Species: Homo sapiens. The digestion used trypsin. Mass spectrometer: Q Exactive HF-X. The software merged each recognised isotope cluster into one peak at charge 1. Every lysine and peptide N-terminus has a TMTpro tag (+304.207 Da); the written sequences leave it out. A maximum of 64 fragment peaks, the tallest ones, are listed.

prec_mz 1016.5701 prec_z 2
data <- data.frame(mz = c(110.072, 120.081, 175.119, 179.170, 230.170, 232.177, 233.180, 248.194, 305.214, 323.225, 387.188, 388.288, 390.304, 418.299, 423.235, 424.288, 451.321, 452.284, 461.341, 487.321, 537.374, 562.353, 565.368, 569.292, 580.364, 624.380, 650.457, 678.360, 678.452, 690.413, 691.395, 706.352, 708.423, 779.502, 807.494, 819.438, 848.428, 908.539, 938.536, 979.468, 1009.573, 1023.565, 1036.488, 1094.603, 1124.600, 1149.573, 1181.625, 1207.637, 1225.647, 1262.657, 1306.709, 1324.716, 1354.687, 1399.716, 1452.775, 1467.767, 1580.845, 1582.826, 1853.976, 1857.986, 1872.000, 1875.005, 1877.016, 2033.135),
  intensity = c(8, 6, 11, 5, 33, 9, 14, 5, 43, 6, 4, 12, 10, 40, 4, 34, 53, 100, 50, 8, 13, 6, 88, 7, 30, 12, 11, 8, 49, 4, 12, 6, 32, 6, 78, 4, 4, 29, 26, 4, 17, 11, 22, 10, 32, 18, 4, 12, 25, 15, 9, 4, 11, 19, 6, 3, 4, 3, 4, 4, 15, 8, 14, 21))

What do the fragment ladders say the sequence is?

Given a precursor m/z of 1016.5701 and a charge of 2+, the neutral mass equals 2031.126 Da.

The y-ion series, read from the C-terminus, with a start of 19.018 (water plus a proton):
y1 451.321: +432.303 = K(+304.21)
y2 580.364: +129.043 = E
y3 708.423: +128.059 = Q
y5 908.539: +200.116 = maybe L/I + S, or T + V; order not shown
y6 1023.565: +115.026 = D
y7 1094.603: +71.038 = A
y9 1354.687: +260.084 = maybe E + M; order not shown
y10 1467.767: +113.080 = L/I
y11 1580.845: +113.078 = L/I
Step from the final y ion to the whole peptide (MH+): 451.29 = F with the terminal +304.21

Start at 1.007 (a proton) and follow the b series from the N-terminus:
b1 452.284: +451.277 = F with the terminal +304.21
b2 565.368: +113.084 = L/I
b3 678.452: +113.084 = L/I
b4 807.494: +129.042 = E
b5 938.536: +131.042 = M
b6 1009.573: +71.037 = A
b7 1124.600: +115.027 = D
b8 1225.647: +101.047 = T
b9 1324.716: +99.069 = V
b10 1452.775: +128.059 = Q
What is left from the last b ion to MH+ less water: 561.35 = maybe E + K(+304.21); order not shown

Match = FLIEMADTVQEK, mass (calc.) = 2031.121 Da. These steps cannot tell L from I.

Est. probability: 99%
Matched peaks: 120.08: immonium F, 305.21: tag ion, 387.19: internal ADTV, 424.29: a1, 451.32: y1, 452.28: b1, 537.37: a2, 562.35: y2-H2O, 565.37: b2, 580.36: y2, 650.46: a3, 678.45: b3, 690.41: y3-H2O, 691.40: y3-NH3, 708.42: y3, 779.50: a4, 807.49: b4, 908.54: y5, 938.54: b5, 1009.57: b6, 1023.57: y6, 1094.60: y7, 1124.60: b7, 1207.64: b8-H2O, 1225.65: b8, 1306.71: b9-H2O, 1324.72: b9, 1354.69: y9, 1452.78: b10, 1467.77: y10, 1580.85: y11